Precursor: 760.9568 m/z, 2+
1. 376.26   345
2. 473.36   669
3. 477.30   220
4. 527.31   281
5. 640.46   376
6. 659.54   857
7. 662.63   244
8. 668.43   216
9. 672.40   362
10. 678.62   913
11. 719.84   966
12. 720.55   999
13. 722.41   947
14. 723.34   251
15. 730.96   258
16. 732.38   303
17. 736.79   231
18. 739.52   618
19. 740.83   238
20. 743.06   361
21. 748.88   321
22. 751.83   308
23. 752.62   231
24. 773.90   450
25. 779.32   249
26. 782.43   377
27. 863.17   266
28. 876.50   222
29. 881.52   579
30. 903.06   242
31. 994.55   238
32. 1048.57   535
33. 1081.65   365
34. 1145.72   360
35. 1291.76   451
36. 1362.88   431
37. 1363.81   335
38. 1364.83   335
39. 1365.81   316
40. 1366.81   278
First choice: [TMT6plex]-PLSLVNYEK[TMT6plex] [99%]
Theoretical neutral mass: 1519.9016 Da
Bond coverage: 6 of 8
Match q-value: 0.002
Identified fragments:
* 376.26 = y1
* 527.31 = b3
* 640.46 = b4
* 668.43 = y3
* 739.52 = b5
* 751.83 = precursor-H2O^2
* 782.43 = y4
* 881.52 = y5
* 994.55 = y6
* 1081.65 = y7
* 1145.72 = b8

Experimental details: Origin (species): Mus musculus. Whole eyes minus lens; reduction, alkylation, ethanol-chloroform precipitation, trypsin digestion, TMT11 labelling, pooled, high-pH reversed-phase fractionation into 12 fractions, SPS-MS3 on Orbitrap Fusion Lumos. Enzyme: trypsin. The instrument in this experiment was Orbitrap Fusion Lumos; ions were fragmented by CID. The fragment scans are low resolution (about ±0.5 m/z).